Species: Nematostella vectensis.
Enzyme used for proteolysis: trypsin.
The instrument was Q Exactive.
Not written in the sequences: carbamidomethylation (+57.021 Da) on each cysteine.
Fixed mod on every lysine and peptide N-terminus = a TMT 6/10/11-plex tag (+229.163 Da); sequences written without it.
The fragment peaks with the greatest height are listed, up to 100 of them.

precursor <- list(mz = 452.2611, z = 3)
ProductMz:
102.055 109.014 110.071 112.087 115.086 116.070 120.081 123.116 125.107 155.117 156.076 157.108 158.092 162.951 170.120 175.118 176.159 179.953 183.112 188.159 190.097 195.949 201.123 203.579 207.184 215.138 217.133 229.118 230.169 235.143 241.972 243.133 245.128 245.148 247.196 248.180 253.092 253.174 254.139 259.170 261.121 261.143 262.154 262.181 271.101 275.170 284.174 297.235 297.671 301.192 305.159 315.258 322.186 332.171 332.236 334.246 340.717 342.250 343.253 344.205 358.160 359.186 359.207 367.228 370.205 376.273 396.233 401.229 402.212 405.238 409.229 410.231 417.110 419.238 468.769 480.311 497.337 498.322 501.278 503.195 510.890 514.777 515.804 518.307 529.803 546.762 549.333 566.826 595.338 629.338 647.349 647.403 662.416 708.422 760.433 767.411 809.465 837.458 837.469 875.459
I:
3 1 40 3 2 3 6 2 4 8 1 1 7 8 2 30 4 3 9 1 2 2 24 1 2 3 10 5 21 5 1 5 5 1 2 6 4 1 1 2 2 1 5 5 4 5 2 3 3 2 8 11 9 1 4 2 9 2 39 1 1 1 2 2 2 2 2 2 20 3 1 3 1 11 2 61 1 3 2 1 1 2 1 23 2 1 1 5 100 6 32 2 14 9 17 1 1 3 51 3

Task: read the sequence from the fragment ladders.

The uncharged mass of the precursor at m/z 452.2611 (3+) is 1353.761 Da.

y-ion ladder, read starting at the C-terminus, from H2O plus a proton (19.018):
y1 175.118: +156.100 = R
y2 322.186: +147.068 = F
y3 419.238: +97.052 = P
y4 518.307: +99.069 = V
y5 647.349: +129.042 = E
y6 760.433: +113.084 = L/I
y7 875.459: +115.026 = D
Delta mass, final y ion to intact peptide (MH+): 479.31 = possibly H + L/I, after taking off the terminal +229.16 (order not shown)

b ions: N-terminus first, starting mass one proton (1.007):
b1 343.253: +342.246 = L/I with the terminal +229.16
b2 480.311: +137.058 = H
b3 595.338: +115.027 = D
b4 708.422: +113.084 = L/I
b5 837.469: +129.047 = E

The peptide matched here is LHDIEVPFR; its mass is calculated as 1353.761 Da. Telling L from I takes more than these masses.

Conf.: 99%
Ion assignments: y1+ 175.118; y2+ 322.186; y3+ 419.238; y4+ 518.307; y5+ 647.349; y6+ 760.433; y7+ 875.459; b1+ 343.253; b2+ 480.311; b3+ 595.338; b4+ 708.422; b5+ 837.469; b6++ 468.769; y1-H2O+ 157.108; y1-NH3+ 158.092; y2-NH3+ 305.159; y3-H2O+ 401.229; y3-NH3+ 402.212; y4-NH3+ 501.278; y5-H2O+ 629.338; b5-H2O++ 410.231; a1+ 315.258; a5+ 809.465; int DI-CO 201.123; int IE-CO 215.138; int PF-CO 217.133; int DI 229.118; int IE 243.133; int PF 245.128; int HD 253.092; int DIE 358.160; Imm-E 102.055; Imm-H 110.071; Imm-R-NH3 112.087; Imm-F 120.081; intact tag 230.169